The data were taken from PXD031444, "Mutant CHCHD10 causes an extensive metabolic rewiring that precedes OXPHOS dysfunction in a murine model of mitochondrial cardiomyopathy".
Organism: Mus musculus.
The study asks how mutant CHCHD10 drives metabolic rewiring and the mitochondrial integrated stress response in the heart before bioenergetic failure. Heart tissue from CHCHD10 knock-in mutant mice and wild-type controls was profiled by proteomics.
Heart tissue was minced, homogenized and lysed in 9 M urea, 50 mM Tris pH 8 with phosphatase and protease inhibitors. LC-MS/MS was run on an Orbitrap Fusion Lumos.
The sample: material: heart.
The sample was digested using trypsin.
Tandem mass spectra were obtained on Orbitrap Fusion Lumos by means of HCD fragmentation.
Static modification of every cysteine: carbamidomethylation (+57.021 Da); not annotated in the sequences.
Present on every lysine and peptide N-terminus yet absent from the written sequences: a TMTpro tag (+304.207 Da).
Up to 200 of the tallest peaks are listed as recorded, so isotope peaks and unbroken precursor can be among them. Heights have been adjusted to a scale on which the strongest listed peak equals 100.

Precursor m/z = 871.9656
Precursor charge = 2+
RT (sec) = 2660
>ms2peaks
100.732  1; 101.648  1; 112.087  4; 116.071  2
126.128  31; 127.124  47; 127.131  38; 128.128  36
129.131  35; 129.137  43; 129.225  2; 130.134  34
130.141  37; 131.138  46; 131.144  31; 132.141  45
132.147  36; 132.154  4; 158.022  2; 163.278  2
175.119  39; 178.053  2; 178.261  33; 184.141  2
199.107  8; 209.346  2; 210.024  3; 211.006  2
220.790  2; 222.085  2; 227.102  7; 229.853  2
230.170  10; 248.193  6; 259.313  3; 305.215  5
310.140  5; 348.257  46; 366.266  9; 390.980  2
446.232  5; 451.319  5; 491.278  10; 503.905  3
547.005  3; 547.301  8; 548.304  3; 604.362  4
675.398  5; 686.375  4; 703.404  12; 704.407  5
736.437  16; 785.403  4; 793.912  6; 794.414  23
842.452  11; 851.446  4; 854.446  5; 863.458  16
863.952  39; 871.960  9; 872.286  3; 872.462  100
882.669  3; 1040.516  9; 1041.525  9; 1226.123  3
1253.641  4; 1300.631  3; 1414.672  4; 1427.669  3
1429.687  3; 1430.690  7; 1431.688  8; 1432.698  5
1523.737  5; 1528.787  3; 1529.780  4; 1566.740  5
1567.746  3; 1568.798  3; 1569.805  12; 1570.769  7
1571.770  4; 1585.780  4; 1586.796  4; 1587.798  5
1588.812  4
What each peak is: 175.119: y1 | 703.404: y5 | 491.278: b2 | 604.362: b3 | 675.398: b4 | 1040.516: b7 | 1568.798: b11 | 686.375: y5-NH3 | 863.458: prec-NH3++ | 871.960: prec++ | 112.087: imm. R-NH3 | 305.215: cleaved tag | 126.128: reporter ion | 127.124: reporter ion | 127.131: reporter ion | 128.128: reporter ion | 129.131: reporter ion | 129.137: reporter ion | 130.134: reporter ion | 130.141: reporter ion | 131.138: reporter ion | 131.144: reporter ion | 132.141: reporter ion | 132.147: reporter ion | 132.154: reporter ion | 704.407: y5 isotope | 1041.525: b7 isotope
Candidate peptides: {"GELASYDMQLRR": "probable, 90%"}
Modifications: only the fixed ones; Elemental formula: C68[13C]7H124N20[15N]2O23S; Calculated monoisotopic mass: 1741.9106 Da; Precursor mass error: +3.5 ppm; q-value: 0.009; Neutral mass: 1741.917 Da; Order taken from the database: G1-E2, S5-D7, M8-R11